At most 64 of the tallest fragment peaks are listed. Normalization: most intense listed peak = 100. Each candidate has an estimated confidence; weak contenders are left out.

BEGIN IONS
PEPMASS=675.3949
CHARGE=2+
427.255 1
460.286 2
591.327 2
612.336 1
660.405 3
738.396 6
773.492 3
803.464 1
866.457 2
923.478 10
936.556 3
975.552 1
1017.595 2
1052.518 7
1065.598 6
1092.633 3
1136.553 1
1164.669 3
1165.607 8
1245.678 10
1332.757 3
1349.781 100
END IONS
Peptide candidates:
#1 GKVEYLLK(+86.04)WK (confidence 0.40)
Neutral mass: 1348.775 Da
Fragment assignments: 660.41 [y4] | 773.49 [y5] | 803.46 [b7] | 936.56 [y6] | 1017.60 [b8] | 1065.60 [y7] | 1164.67 [y8] | 1349.78 [p]

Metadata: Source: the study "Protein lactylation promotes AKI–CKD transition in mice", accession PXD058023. Sample organism: Mus musculus. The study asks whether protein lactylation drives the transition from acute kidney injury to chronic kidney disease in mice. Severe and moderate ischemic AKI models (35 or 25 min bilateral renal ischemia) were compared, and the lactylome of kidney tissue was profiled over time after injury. Recorded for this sample: material: kidney. Enzymatic digestion was performed using trypsin. Mass spectrometer: timsTOF Pro. The peak lists were processed by MaxQuant, which moves fragments of known charge to their 1+ m/z.